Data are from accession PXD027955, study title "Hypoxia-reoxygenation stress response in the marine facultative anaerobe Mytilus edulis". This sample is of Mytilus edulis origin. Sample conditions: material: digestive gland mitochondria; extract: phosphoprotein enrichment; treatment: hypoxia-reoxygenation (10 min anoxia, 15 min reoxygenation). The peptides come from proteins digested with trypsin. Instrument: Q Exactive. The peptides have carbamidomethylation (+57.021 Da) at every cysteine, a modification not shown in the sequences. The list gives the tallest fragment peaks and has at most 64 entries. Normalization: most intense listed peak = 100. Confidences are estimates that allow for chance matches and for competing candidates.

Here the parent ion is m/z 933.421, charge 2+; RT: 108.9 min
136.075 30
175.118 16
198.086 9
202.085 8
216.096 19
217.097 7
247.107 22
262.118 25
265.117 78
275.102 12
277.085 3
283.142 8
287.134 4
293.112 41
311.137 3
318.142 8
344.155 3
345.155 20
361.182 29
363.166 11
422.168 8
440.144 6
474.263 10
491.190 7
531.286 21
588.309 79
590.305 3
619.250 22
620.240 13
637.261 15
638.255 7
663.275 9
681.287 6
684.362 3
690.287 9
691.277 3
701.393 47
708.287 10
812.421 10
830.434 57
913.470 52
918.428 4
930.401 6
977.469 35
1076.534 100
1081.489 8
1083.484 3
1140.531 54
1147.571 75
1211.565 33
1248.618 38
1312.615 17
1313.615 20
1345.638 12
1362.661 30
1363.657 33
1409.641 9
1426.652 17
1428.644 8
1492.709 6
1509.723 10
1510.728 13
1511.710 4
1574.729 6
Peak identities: 175.118 y1 +R | 361.182 y3 +GE | 474.263 y4 +L | 531.286 y5 +G | 588.309 y6 +G | 701.393 y7 +L | 830.434 y8 +E | 977.469 y9 +M[+15.9949] | 1140.531 y10 +Y | 1211.565 y11 +A | 1312.615 y12 +T | 1426.652 y13 +N | 293.112 b2 +EY | 287.134 y2-NH3 | 344.155 y3-NH3 | 684.362 y7-NH3 | 812.421 y8-H2O | 913.470 y9-CH4SO | 1076.534 y10-CH4SO | 1147.571 y11-CH4SO | 1248.618 y12-CH4SO | 1362.661 y13-CH4SO | 1409.641 y13-NH3 | 1509.723 y14-CH4SO | 275.102 b2-H2O | 422.168 b3-H2O | 637.261 b5-H2O | 265.117 a2 | 198.086 int NT-H2O | 216.096 int NT | 262.118 int FN | 277.085 int M[+15.9949]E | 283.142 int YF-CO | 311.137 int YF | 345.155 int FNT-H2O | 363.166 int FNT | 440.144 int YM[+15.9949]E | 136.075 imm. Y | 1313.615 y12 isotope | 1363.657 y13-CH4SO isotope | 1510.728 y14-CH4SO isotope
Peptide call: EYFNTAYM[+15.9949]ELGGLGER
Posterior probability: 99%
Chemical formula: C82H120N20O28S
Calculated monoisotopic mass: 1864.8302 Da
Backbone bonds with an ion: 13 of 15
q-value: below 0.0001
Neutral mass: 1864.827 Da
Stretches of unproven order: E1-Y2, G14-E15